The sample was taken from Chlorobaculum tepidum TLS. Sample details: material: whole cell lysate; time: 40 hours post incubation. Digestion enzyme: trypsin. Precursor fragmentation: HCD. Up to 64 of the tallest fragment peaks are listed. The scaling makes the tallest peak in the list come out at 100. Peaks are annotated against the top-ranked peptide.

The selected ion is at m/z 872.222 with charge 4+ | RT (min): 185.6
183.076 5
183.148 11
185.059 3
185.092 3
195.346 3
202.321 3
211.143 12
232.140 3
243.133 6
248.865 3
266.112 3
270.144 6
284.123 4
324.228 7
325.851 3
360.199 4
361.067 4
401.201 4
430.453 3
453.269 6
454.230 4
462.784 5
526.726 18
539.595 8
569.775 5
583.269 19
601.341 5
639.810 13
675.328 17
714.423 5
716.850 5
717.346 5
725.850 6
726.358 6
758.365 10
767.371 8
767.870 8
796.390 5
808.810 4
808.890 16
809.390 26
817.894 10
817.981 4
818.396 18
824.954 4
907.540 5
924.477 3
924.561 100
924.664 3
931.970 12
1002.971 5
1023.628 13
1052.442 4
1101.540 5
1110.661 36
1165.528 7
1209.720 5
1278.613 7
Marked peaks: 232.14 -> y2 +GR, 360.20 -> y3 +Q, 601.34 -> y5 +QL, 714.42 -> y6 +L, 924.56 -> y8 +PL, 462.78 -> y8++, 1023.63 -> y9 +V, 1110.66 -> y10 +S, 1209.72 -> y11 +V, 1052.44 -> b9, 526.73 -> b9++, 1165.53 -> b10 +I, 583.27 -> b10++, 1278.61 -> b11 +I, 639.81 -> b11++, 675.33 -> b12++ +A, 725.85 -> b13++ +T, 931.97 -> b17++, 907.54 -> y8-NH3, 185.09 -> b2-CH4SO, 716.85 -> b13-H2O++, 767.37 -> b14-H2O++, 817.89 -> b15-H2O++, 183.15 -> int PL-CO, 211.14 -> int PL, 243.13 -> int EI, 324.23 -> int PLI, 401.20 -> int TTTP, 453.27 -> int PLIE, 717.35 -> b13-H2O++ iso1, 767.87 -> b14-H2O++ iso1, 818.40 -> b15-H2O++ iso1
Sequence: M(+15.99)TTVHEAHEIIATTTPLIEATVSVPLLQLQGR, fairly high, 85%; anything else, very low, 15%
Modifications: oxidation on M1 | Elemental formula: C153H257N41O49S | Intensity explained: 73% | Backbone bonds with an ion: 14 of 31 | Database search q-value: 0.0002 | Protein match: Molybdopterin molybdenumtransferase (moeA, Q8KCT1) | Taxon: Chlorobaculum tepidum | Residues whose order the peaks leave open: M1-E9, T14-L17, I18-T21, P25-L26, Q28-L29, G31-R32